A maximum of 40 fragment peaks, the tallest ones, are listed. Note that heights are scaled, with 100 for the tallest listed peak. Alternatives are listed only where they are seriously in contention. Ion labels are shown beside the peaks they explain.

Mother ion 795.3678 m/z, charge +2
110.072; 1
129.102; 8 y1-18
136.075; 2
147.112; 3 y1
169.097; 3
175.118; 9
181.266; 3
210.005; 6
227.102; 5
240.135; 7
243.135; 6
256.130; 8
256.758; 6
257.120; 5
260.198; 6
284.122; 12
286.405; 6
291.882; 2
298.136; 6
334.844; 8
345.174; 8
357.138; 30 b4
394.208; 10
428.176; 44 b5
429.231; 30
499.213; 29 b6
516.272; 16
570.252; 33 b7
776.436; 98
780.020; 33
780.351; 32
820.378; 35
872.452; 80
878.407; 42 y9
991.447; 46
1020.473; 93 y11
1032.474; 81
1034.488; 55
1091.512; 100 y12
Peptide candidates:
1) [+27.9949]-EAAGAAAAAASC[+57.0215]GVEAGK (40%)
2) anything else (60%)
Measured neutral mass: 1588.721 Da

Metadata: The specimen is from Chlamydomonas reinhardtii. Sample conditions: material: cells, membrane-enriched pellet; treatment: UV-B; time: 16 h; medium: High Salt Medium. The sample was digested using trypsin. Measurements were performed with Q Exactive HF as the instrument.